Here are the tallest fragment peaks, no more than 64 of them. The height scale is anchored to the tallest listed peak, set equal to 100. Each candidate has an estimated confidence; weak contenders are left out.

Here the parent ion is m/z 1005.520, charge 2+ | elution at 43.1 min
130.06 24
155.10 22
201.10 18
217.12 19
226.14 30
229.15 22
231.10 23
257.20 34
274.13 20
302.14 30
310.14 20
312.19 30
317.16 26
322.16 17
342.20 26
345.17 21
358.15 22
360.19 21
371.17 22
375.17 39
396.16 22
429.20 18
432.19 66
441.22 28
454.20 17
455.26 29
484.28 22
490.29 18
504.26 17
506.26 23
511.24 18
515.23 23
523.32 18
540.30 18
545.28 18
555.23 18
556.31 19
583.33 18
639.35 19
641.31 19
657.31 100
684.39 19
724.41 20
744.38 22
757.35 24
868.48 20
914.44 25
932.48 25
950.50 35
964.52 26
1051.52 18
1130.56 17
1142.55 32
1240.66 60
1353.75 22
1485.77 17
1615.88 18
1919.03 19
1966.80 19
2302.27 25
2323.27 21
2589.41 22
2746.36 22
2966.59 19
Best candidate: TPLLMQALPM(ox)GALPQGPMQ [high]
Formula: C88H148N22O25S3 | Calculated mass: 2009.0148 Da | Backbone bonds with an ion: 8 of 18 | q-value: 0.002 | Protein match: HLA class II histocompatibility antigen gamma chain (CD74, P04233) | Organism: Homo sapiens | Stretches of unproven order: T1-L3, L4-M5, A7-L8, P9-A12, P14-Q15, P17-Q19
Peak assignments: 657.31 y6 | 432.19 y4 | 1240.66 b12 | 375.17 y3 | 1142.55 y11 | 312.19 b3 | 1353.75 b13 | 358.15 y3-NH3 | 868.48 b8 | 684.39 b6 | 556.31 b5 | 583.33 internal-PLLMQ | 511.24 internal-PQGPM

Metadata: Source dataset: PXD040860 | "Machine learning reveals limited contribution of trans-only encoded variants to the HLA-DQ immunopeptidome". The sample comes from Homo sapiens. Sample details: run type: fraction series; strain: IHW09043; material: HLA-homozygous B lymphoblastoid cells; medium: RPMI with 15% fetal bovine serum and sodium pyruvate; extract: HLA-DQ-bound peptides (SPVL3 antibody affinity eluate); fraction: RP-HPLC fraction 26. Enzyme: none (no digestion step). These spectra were measured on TripleTOF 5600.